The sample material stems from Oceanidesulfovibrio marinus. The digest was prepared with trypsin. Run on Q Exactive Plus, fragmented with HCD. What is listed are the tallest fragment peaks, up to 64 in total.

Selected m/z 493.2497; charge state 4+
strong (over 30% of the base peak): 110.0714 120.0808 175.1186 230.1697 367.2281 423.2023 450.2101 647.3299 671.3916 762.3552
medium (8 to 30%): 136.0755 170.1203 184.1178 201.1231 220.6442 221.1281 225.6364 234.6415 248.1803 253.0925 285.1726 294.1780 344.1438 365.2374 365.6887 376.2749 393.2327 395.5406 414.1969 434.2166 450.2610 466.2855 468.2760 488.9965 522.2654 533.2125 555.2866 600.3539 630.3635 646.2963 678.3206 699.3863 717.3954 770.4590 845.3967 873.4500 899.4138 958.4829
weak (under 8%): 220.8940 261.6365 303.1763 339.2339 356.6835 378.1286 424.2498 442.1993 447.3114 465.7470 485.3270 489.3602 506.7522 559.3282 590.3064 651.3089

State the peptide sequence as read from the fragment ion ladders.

Precursor neutral mass is 1968.970 Da (m/z 493.2497, charge state 4+).

y series, read from the C-terminus, beginning at water plus a proton (19.018):
y1 175.1186: +156.1008 = R
y2 303.1763: +128.0577 = Q
y3 434.2166: +131.0403 = M
y 590.3064: +156.0898 = a gap consistent with R, or G + V
y 647.3299: +57.0235 = G
y 762.3552: +115.0253 = D
y 899.4138: +137.0586 = H
Delta mass, final y ion to intact peptide (MH+): 1070.56 = an unassigned stretch

b ions in order from the N-terminus, measured from a proton (1.007):
b1 367.2281: +366.2208 = H with the terminal +229.16
b2 468.2760: +101.0479 = T
b 845.3967: +377.1207 = an unassigned stretch
b 958.4829: +113.0862 = L/I

From b 958.4829, y 899.4138 and the neutral mass: 113.09 = L/I

Sequence with mass gaps: (+229.16)-HT[377.1207 Da]LLHDG[156.0898 Da]MQR. L is written for L/I.

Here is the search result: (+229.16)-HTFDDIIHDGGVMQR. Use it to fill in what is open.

Gap 377.1207 -> FDD (377.122)
Gap 156.0898 -> GV (156.090)
Whole peptide: calculated 1968.968 Da, measured 1968.970.

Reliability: 99%
Matched peaks: immonium H = 110.0714, immonium F = 120.0808, y1 = 175.1186, b1^2 = 184.1178, b2-18^2 = 225.6364, whole tag = 230.1697, b2^2 = 234.6415, internal HD = 253.0925, y2 = 303.1763, a1 = 339.2339, internal DDI = 344.1438, b4-18^2 = 356.6835, b4^2 = 365.6887, b1 = 367.2281, internal FDD = 378.1286, b5-18^2 = 414.1969, b5^2 = 423.2023, y3 = 434.2166, y8^2 = 450.2101, b2-18 = 450.2610, b2 = 468.2760, prec-17^4 = 488.9965, y9^2 = 506.7522, y5 = 590.3064, y6 = 647.3299, y12^2 = 678.3206, y7 = 762.3552, b5 = 845.3967, y8 = 899.4138, b6 = 958.4829